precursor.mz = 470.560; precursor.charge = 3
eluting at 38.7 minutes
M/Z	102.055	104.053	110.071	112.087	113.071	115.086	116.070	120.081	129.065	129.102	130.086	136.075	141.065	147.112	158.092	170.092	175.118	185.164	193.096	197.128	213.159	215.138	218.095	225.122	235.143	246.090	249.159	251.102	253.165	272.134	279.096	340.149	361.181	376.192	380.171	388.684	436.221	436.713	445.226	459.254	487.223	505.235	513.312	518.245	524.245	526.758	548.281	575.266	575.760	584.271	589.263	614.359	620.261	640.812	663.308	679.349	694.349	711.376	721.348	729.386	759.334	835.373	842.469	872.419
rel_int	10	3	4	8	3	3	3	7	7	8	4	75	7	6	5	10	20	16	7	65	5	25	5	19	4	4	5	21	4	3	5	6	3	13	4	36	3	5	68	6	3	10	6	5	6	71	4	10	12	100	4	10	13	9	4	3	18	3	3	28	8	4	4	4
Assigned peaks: 175.12 = y1 +R | 376.19 = y3 +SN | 505.24 = y4 +E | 620.26 = y5 +D | 388.68 = y6++ +R | 445.23 = y7++ +I | 526.76 = y8++ +Y | 584.27 = y9++ +D | 640.81 = y10++ +L | 158.09 = y1-NH3 | 272.13 = y2-NH3 | 487.22 = y4-H2O | 759.33 = y6-NH3 | 380.17 = y6-NH3++ | 872.42 = y7-NH3 | 436.22 = y7-H2O++ | 436.71 = y7-NH3++ | 518.25 = y8-NH3++ | 575.27 = y9-H2O++ | 575.76 = y9-NH3++ | 225.12 = b2-H2O | 340.15 = b3-H2O | 102.06 = a1 | 215.14 = a2 | 251.10 = internal-DY-CO | 279.10 = internal-DY | 548.28 = internal-DYIR | 112.09 = immonium R-NH3 | 136.08 = immonium Y
Ranked matches:
  ELDYIRDESNR 99%
Calculated monoisotopic mass: 1408.6583 Da; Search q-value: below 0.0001; Source protein: Periplakin (PPL, A0A671V0I1); Organism: Sparus aurata; Residues whose order the peaks leave open: S9-N10

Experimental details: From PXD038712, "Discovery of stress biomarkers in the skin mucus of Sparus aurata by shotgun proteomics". The sample material stems from Sparus aurata. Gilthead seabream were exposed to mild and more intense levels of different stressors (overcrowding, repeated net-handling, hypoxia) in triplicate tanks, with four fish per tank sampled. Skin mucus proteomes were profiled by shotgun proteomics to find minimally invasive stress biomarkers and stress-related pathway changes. Protein cleavage by trypsin. The measurements were made on Q Exactive.